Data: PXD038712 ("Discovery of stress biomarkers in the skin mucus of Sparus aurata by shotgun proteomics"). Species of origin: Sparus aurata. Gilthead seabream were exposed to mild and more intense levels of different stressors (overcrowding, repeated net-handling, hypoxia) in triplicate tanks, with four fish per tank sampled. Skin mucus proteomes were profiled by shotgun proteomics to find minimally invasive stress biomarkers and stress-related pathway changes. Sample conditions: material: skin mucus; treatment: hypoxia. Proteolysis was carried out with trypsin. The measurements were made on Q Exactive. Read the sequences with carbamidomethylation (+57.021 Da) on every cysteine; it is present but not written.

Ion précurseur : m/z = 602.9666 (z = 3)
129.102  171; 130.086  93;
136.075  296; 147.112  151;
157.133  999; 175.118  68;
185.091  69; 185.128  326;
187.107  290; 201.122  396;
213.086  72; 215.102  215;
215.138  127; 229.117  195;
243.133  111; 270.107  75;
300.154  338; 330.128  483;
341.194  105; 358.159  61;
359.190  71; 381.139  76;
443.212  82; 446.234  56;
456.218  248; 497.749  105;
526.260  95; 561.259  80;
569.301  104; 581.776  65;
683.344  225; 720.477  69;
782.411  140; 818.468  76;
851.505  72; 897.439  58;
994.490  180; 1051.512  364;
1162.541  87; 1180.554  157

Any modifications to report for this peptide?
No modification to report.

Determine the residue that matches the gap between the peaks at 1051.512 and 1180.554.
Delta = 129.042; match: glutamate (E) (residue mass 129.043).

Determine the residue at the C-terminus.
K, lysine.

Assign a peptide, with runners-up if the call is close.
AIDVDIEGPDVNIDGHK
Posterior probability: 0.99

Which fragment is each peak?
157.133,a2
330.128,internal DVD
201.122,internal ID-CO
1051.512,y10
300.154,b3
185.128,b2
187.107,internal DV-CO
456.218,y4
683.344,y6
215.102,internal DV
229.117,internal ID
994.490,y9
129.102,y1-H2O
1180.554,y11
147.112,y1
782.411,y7
215.138,internal IE-CO
243.133,internal IE
497.749,y9++
341.194,y3
569.301,y5
526.260,y10++
130.086,y1-NH3
1162.541,y11-H2O
443.212,internal IDVD
270.107,internal GPD
213.086,internal PD
185.091,internal PD-CO
581.776,y11-H2O++
358.159,internal DIE
897.439,y8

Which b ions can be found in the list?
b2 and b3.

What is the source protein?
AHNAK nucleoprotein (AHNAK, A0A671VWS5), residues 1603 to 1619.

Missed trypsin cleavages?
No, none.